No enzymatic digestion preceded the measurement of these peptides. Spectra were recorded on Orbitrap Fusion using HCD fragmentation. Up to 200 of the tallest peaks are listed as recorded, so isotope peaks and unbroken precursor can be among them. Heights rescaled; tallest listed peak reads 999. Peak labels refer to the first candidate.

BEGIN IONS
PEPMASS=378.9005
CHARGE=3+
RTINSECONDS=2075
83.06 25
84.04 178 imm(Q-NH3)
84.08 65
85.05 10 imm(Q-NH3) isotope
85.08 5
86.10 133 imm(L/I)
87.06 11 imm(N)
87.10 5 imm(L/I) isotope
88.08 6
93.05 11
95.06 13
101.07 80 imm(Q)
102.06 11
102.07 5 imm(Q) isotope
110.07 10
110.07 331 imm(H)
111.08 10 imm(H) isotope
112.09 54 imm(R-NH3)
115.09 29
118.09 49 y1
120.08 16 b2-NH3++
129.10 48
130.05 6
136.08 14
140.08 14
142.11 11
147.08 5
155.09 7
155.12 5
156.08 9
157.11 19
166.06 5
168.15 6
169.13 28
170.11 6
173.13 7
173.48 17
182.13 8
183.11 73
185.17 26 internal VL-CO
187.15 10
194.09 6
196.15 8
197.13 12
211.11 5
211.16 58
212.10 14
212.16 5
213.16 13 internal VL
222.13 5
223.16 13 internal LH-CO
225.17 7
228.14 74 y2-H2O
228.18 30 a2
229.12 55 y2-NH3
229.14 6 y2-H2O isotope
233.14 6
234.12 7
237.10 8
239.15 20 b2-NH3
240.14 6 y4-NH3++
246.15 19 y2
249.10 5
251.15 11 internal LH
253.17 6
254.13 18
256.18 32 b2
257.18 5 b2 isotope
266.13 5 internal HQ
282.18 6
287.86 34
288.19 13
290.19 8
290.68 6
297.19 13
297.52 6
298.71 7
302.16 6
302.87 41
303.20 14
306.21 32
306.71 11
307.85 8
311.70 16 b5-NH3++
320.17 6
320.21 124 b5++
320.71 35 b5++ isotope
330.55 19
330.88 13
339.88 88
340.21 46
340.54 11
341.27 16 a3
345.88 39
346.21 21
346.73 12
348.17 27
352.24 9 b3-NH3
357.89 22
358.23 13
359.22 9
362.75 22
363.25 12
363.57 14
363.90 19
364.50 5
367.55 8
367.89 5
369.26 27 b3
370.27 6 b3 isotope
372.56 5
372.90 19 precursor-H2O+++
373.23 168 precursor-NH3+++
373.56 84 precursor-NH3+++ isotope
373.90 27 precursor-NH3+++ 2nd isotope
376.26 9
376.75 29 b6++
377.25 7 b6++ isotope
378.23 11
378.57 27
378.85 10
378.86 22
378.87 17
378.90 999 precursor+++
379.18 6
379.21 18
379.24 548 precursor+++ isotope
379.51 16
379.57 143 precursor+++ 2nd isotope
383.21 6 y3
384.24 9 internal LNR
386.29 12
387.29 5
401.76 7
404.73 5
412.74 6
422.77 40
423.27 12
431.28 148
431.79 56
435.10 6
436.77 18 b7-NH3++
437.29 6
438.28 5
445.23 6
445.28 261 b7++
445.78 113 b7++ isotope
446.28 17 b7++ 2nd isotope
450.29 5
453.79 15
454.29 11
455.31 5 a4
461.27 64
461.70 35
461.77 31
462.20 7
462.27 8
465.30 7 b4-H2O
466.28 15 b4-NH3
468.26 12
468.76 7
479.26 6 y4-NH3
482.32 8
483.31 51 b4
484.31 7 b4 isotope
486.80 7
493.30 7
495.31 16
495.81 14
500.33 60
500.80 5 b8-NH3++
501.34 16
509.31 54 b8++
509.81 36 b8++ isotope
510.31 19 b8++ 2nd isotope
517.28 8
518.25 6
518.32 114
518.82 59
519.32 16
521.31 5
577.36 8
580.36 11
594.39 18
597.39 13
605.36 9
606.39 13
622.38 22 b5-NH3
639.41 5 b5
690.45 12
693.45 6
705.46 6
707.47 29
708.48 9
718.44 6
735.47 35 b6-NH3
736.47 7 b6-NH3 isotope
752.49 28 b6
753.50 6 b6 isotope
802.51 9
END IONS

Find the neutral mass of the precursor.
1133.680 Da, from (m/z − 1.00728) × 3.

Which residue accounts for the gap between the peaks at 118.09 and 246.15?
A residue mass of 128.06, that of glutamine (Q), matches the observed gap of 128.06.

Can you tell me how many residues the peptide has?
Residue count: 9.

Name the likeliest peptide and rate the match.
RVLNRLHQV [0.99]

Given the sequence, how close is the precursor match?
The theoretical m/z is 378.9000, which gives an error of +1.3 ppm.